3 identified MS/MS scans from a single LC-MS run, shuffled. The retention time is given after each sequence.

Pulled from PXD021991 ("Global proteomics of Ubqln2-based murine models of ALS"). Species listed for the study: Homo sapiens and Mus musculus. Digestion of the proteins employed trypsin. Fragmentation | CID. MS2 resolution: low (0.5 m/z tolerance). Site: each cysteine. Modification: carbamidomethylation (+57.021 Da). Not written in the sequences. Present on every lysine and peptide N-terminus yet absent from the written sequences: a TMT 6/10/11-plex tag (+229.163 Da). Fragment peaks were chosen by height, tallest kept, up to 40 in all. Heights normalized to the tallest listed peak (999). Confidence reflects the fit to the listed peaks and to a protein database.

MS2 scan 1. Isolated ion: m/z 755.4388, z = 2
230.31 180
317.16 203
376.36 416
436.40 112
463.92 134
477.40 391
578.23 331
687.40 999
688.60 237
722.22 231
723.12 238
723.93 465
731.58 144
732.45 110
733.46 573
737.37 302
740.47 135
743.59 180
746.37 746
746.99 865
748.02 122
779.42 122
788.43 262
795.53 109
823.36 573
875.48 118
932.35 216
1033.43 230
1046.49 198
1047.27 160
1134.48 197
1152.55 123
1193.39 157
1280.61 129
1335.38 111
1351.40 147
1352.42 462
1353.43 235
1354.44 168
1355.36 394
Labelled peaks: b1 at 317.16; y1 at 376.36; y2 at 477.40; b3 at 578.23; y4 at 687.40; y4 isotope at 688.60; b5 at 722.22; precursor-H2O++ at 746.37; y5 at 788.43; b6 at 823.36; y6 at 875.48; y7 at 932.35; b8 at 1033.43; y8 at 1046.49; b9 at 1134.48
Peptide call: SFNGSTPITK
Estimated confidence: confident, 99%
Elution time: 43.5 minutes

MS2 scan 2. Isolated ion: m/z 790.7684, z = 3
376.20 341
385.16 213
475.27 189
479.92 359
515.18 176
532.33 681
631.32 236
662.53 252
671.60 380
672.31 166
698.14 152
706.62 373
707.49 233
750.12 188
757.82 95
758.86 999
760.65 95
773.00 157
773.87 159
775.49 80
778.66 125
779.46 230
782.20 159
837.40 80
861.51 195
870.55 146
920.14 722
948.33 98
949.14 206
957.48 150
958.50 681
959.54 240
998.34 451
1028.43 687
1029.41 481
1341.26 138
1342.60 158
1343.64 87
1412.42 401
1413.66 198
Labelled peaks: y1 at 376.20; y2 at 475.27; y7++ at 479.92; y3 at 532.33; y4 at 631.32; y11++ at 672.31; y6 or b15-H2O++ at 861.51; b15++ at 870.55; b16++ at 920.14; b17++ at 948.33; b7 at 957.48; y7 at 958.50; y7 isotope at 959.54; b18++ at 998.34; b8 at 1028.43; b8 isotope at 1029.41; y11 at 1342.60; y11 isotope at 1343.64
Peptide call: VINSAQDAPSEAPTEVGVK
Estimated confidence: confident, 99%
Elution time: 67.9 minutes

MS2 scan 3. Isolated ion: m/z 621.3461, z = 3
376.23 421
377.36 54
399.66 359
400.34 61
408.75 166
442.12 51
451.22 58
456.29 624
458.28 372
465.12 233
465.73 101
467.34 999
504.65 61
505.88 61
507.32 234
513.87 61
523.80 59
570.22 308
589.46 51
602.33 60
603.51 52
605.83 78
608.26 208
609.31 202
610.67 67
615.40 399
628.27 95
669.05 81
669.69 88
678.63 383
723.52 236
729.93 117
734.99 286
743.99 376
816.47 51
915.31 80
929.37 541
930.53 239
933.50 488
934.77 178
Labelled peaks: y1 at 376.23; y1 isotope at 377.36; b6-H2O++ at 399.66; b6++ at 408.75; b7-H2O++ at 456.29; b7++ at 465.12; y6++ at 467.34; y2 at 507.32; b8++ at 513.87; y7++ at 523.80; b9++ at 570.22; y3 at 608.26; precursor-H2O+++ at 615.40; b10++ at 628.27; b11++ at 678.63; y4 at 723.52; b12-H2O++ at 734.99; b12++ at 743.99; b6 at 816.47; b7 at 929.37; b7 isotope at 930.53; y6 at 933.50
Peptide call: HGGSFTLPLDTMK
Estimated confidence: confident, 99%
Elution time: 86.2 minutes